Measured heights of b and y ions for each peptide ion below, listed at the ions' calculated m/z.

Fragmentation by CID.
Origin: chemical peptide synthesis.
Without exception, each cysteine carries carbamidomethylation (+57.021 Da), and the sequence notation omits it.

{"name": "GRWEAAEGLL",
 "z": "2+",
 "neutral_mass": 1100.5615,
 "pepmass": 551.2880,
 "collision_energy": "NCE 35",
 "mz_values": [245.186, 302.207, 429.199, 431.250, 485.741, 502.287, 529.252, 573.324, 600.289, 671.326, 800.369, 857.390, 970.474],
 "intensity_values": [1, 2, 4, 4, 100, 2, 4, 1, 3, 6, 8, 8, 8],
 "label": ["y(2)", "y(3)", "b(8)^2", "y(4)", "b(9)^2", "y(5)", "b(4)", "y(6)", "b(5)", "b(6)", "b(7)", "b(8)", "b(9)"]}

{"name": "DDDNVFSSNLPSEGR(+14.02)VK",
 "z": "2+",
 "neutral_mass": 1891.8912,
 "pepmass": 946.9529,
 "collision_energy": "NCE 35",
 "mz_values": [346.088, 416.298, 460.131, 473.319, 559.199, 602.362, 667.857, 689.394, 706.268, 717.391, 774.412, 786.447, 793.300, 831.926, 873.900, 880.332, 889.439, 899.531, 994.375, 1013.574, 1100.606, 1107.459, 1187.638, 1204.512, 1334.706, 1420.586, 1433.775, 1647.724, 1746.793],
 "intensity_values": [1, 1, 6, 12, 12, 3, 8, 8, 5, 5, 35, 100, 2, 31, 2, 5, 29, 14, 3, 12, 21, 22, 37, 1, 35, 2, 1, 1, 1],
 "label": ["b(3)", "y(3)", "b(4)", "y(4)", "b(5)", "y(5)", "y(12)^2", "y(6)", "b(6)", "y(13)^2", "y(14)^2", "y(7)", "b(7)", "y(15)^2", "b(16)^2", "b(8)", "y(16)^2", "y(8)", "b(9)", "y(9)", "y(10)", "b(10)", "y(11)", "b(11)", "y(12)", "b(13)", "y(13)", "b(15)", "b(16)"]}

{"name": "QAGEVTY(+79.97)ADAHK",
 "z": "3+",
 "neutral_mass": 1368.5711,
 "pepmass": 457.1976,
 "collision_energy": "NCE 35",
 "mz_values": [147.113, 178.108, 200.103, 235.622, 271.140, 284.172, 355.209, 392.655, 443.179, 470.236, 485.235, 492.713, 541.273, 557.234, 585.745, 586.283, 612.240, 621.264, 784.303, 885.350],
 "intensity_values": [2, 2, 1, 1, 5, 7, 4, 13, 64, 7, 1, 100, 10, 5, 34, 14, 8, 5, 9, 2],
 "label": ["y(1)", "y(3)^2", "b(2)", "y(4)^2", "y(5)^2", "y(2)", "y(3)", "y(6)^2", "y(7)^2", "y(4)", "b(5)", "y(8)^2", "y(5)", "y(9)^2", "y(10)^2", "b(6)", "b(11)^2", "y(11)^2", "y(6)", "y(7)"]}

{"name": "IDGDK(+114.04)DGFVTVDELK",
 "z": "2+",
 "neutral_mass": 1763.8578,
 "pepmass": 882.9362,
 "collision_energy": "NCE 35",
 "mz_values": [260.197, 389.239, 401.167, 504.266, 531.249, 561.787, 603.335, 631.307, 643.305, 682.856, 688.820, 704.383, 740.370, 753.341, 758.332, 768.881, 803.451, 809.883, 815.353, 826.394, 950.519, 962.421, 1007.541, 1061.490, 1122.568, 1162.537, 1261.606, 1364.706, 1376.633, 1505.675, 1536.754, 1618.760],
 "intensity_values": [6, 11, 4, 38, 2, 4, 23, 1, 19, 35, 1, 100, 19, 2, 35, 85, 55, 2, 8, 47, 15, 21, 74, 44, 60, 9, 19, 14, 10, 11, 2, 8],
 "label": ["y(2)", "y(3)", "b(4)", "y(4)", "b(9)^2", "y(10)^2", "y(5)", "b(11)^2", "b(5)", "y(11)^2", "b(12)^2", "y(6)", "y(12)^2", "b(13)^2", "b(6)", "y(13)^2", "y(7)", "b(14)^2", "b(7)", "y(14)^2", "y(8)", "b(8)", "y(9)", "b(9)", "y(10)", "b(10)", "b(11)", "y(11)", "b(12)", "b(13)", "y(13)", "b(14)"]}

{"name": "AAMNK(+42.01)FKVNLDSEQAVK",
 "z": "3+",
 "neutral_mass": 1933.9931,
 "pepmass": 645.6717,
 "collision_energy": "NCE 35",
 "mz_values": [223.142, 246.181, 274.122, 317.218, 353.173, 388.165, 388.693, 417.221, 445.277, 466.755, 502.256, 523.776, 551.791, 558.270, 574.320, 580.318, 615.838, 637.832, 661.352, 681.348, 689.372, 705.339, 745.869, 774.425, 776.378, 809.898, 831.446, 833.434, 845.417, 889.463, 894.951, 896.967, 932.502, 1003.505, 1046.545, 1102.574, 1159.629],
 "intensity_values": [2, 4, 3, 7, 1, 8, 2, 9, 21, 19, 16, 31, 7, 29, 12, 46, 19, 27, 37, 8, 74, 14, 4, 30, 100, 6, 87, 16, 19, 40, 30, 66, 29, 20, 9, 8, 2],
 "label": ["y(4)^2", "y(2)", "b(3)", "y(3)", "b(6)^2", "b(4)", "y(7)^2", "b(7)^2", "y(4)", "b(8)^2", "y(9)^2", "b(9)^2", "y(10)^2", "b(5)", "y(5)", "b(10)^2", "y(11)^2", "b(11)^2", "y(6)", "b(12)^2", "y(12)^2", "b(6)", "b(13)^2", "y(13)^2", "y(7)", "b(14)^2", "y(14)^2", "b(7)", "b(15)^2", "y(8)", "b(16)^2", "y(15)^2", "b(8)", "y(9)", "b(9)", "y(10)", "b(10)"]}

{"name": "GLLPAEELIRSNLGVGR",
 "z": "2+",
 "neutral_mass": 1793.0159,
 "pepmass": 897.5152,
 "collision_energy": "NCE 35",
 "mz_values": [284.197, 331.209, 381.250, 388.230, 429.749, 452.287, 486.291, 501.314, 542.833, 581.329, 607.354, 615.357, 647.362, 671.875, 702.389, 703.904, 707.394, 710.372, 732.414, 755.920, 781.949, 810.459, 812.462, 823.456, 858.490, 869.005, 936.540, 971.574, 1084.659, 1092.641, 1179.673, 1213.701, 1293.716, 1342.744, 1406.800, 1413.781, 1463.822, 1510.834, 1562.890, 1619.911],
 "intensity_values": [1, 2, 3, 11, 1, 2, 3, 11, 36, 6, 81, 17, 2, 6, 64, 9, 6, 9, 4, 100, 5, 6, 25, 16, 11, 17, 7, 4, 8, 31, 10, 6, 17, 2, 13, 2, 8, 8, 12, 30],
 "label": ["b(3)", "y(3)", "b(4)", "y(4)", "y(8)^2", "b(5)", "y(9)^2", "y(5)", "y(10)^2", "b(6)", "y(11)^2", "y(6)", "b(12)^2", "y(12)^2", "y(7)", "b(13)^2", "y(13)^2", "b(7)", "b(14)^2", "y(14)^2", "b(15)^2", "b(16)^2", "y(15)^2", "b(8)", "y(8)", "y(16)^2", "b(9)", "y(9)", "y(10)", "b(10)", "b(11)", "y(11)", "b(12)", "y(12)", "b(13)", "y(13)", "b(14)", "y(14)", "b(15)", "b(16)"]}

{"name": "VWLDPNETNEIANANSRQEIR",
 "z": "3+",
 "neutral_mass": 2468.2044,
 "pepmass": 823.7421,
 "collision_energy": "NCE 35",
 "mz_values": [286.155, 399.239, 514.266, 757.887, 808.411, 872.932, 978.480, 1035.994, 1092.536, 1185.575],
 "intensity_values": [12, 3, 7, 1, 4, 1, 82, 61, 100, 1],
 "label": ["b(2)", "b(3)", "b(4)", "y(13)^2", "y(14)^2", "y(15)^2", "y(17)^2", "y(18)^2", "y(19)^2", "y(20)^2"]}

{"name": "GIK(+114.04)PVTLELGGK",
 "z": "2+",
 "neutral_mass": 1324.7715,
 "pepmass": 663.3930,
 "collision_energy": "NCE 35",
 "mz_values": [374.240, 413.251, 503.282, 561.830, 578.340, 609.372, 616.366, 634.882, 710.420, 717.414, 816.483, 823.504, 913.535, 952.546, 1065.630, 1155.673],
 "intensity_values": [2, 58, 2, 1, 88, 2, 2, 2, 1, 4, 1, 1, 100, 2, 1, 2],
 "label": ["y(4)", "b(3)", "y(5)", "b(10)^2", "y(10)^2", "b(5)", "y(6)", "y(11)^2", "b(6)", "y(7)", "y(8)", "b(7)", "y(9)", "b(8)", "b(9)", "y(10)"]}

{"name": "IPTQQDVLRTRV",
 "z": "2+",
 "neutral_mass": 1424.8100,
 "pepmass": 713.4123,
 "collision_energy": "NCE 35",
 "mz_values": [372.248, 375.235, 557.820, 568.309, 608.344, 644.420, 654.873, 656.870, 683.336, 743.489, 1051.589],
 "intensity_values": [10, 10, 5, 10, 35, 15, 40, 35, 100, 70, 10],
 "label": ["y(6)^2", "y(3)", "y(9)^2", "b(5)", "y(10)^2", "y(5)", "b(11)^2", "y(11)^2", "b(6)", "y(6)", "b(9)"]}

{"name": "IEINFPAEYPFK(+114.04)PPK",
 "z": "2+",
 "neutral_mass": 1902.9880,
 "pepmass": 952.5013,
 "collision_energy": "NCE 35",
 "mz_values": [341.218, 356.218, 470.261, 583.356, 617.329, 644.340, 714.382, 717.874, 730.425, 774.896, 785.419, 827.477, 831.438, 879.448, 895.959, 914.462, 990.541, 1077.525, 1119.583, 1190.620, 1287.673, 1321.646, 1434.742, 1548.785, 1563.784, 1661.869],
 "intensity_values": [23, 2, 3, 3, 13, 12, 2, 11, 1, 7, 2, 23, 18, 2, 6, 5, 17, 9, 5, 6, 100, 4, 8, 3, 26, 1],
 "label": ["y(3)", "b(3)", "b(4)", "y(4)", "b(5)", "y(10)^2", "b(6)", "y(11)^2", "y(5)", "y(12)^2", "b(7)", "y(6)", "y(13)^2", "b(14)^2", "y(14)^2", "b(8)", "y(7)", "b(9)", "y(8)", "y(9)", "y(10)", "b(11)", "y(11)", "y(12)", "b(12)", "y(13)"]}

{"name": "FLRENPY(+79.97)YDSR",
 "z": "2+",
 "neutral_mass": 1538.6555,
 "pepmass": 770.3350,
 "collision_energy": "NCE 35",
 "mz_values": [261.160, 262.151, 330.677, 377.178, 417.261, 440.665, 500.718, 540.241, 546.303, 562.208, 582.250, 639.763, 640.259, 660.346, 683.279, 696.801, 757.399, 783.271, 880.324, 994.367, 1000.429, 1123.409, 1163.492, 1278.519, 1279.510, 1365.551, 1392.594],
 "intensity_values": [1, 45, 1, 3, 7, 2, 4, 3, 13, 2, 2, 3, 12, 60, 4, 6, 4, 2, 56, 18, 5, 3, 3, 100, 30, 2, 2],
 "label": ["b(2)", "y(2)", "b(5)^2", "y(3)", "b(3)", "y(6)^2", "b(7)^2", "y(4)", "b(4)", "y(8)^2", "b(8)^2", "b(9)^2", "y(9)^2", "b(5)", "b(10)^2", "y(10)^2", "b(6)", "y(5)", "y(6)", "y(7)", "b(7)", "y(8)", "b(8)", "b(9)", "y(9)", "b(10)", "y(10)"]}

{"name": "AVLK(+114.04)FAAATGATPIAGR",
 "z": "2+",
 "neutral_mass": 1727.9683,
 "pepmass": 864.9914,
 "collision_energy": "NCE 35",
 "mz_values": [284.197, 303.178, 371.714, 416.262, 443.761, 457.756, 513.314, 522.795, 526.335, 528.793, 558.314, 602.328, 614.362, 673.403, 685.399, 713.906, 723.397, 742.421, 744.440, 749.425, 777.936, 779.939, 815.477, 829.473, 843.468, 886.515, 914.505, 985.543, 987.562, 1044.584, 1056.580, 1115.621, 1203.648, 1216.668, 1313.721, 1426.805, 1445.786, 1497.842, 1554.864],
 "intensity_values": [1, 8, 2, 2, 1, 2, 94, 2, 21, 1, 2, 3, 52, 30, 24, 9, 27, 95, 33, 2, 2, 45, 45, 6, 100, 42, 76, 69, 46, 11, 69, 28, 72, 53, 1, 13, 3, 9, 2],
 "label": ["b(3)", "y(3)", "y(8)^2", "y(4)", "b(8)^2", "y(10)^2", "y(5)", "b(10)^2", "b(4)", "y(12)^2", "b(11)^2", "y(13)^2", "y(6)", "b(5)", "y(7)", "b(14)^2", "y(14)^2", "y(8)", "b(6)", "b(15)^2", "b(16)^2", "y(15)^2", "b(7)", "y(16)^2", "y(9)", "b(8)", "y(10)", "y(11)", "b(9)", "b(10)", "y(12)", "b(11)", "y(13)", "b(12)", "b(13)", "b(14)", "y(14)", "b(15)", "b(16)"]}

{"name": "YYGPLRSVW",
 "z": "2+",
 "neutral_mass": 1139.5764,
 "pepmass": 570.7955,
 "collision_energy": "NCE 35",
 "mz_values": [205.097, 304.166, 327.134, 375.700, 379.221, 384.155, 407.732, 468.751, 489.264, 547.299, 594.292, 660.383, 750.393, 757.436, 814.457, 837.425, 936.494, 977.520],
 "intensity_values": [23, 2, 27, 1, 2, 8, 11, 15, 7, 10, 3, 1, 8, 14, 100, 4, 82, 2],
 "label": ["y(1)", "y(2)", "b(2)", "b(6)^2", "y(6)^2", "b(3)", "y(7)^2", "b(8)^2", "y(8)^2", "y(4)", "b(5)", "y(5)", "b(6)", "y(6)", "y(7)", "b(7)", "b(8)", "y(8)"]}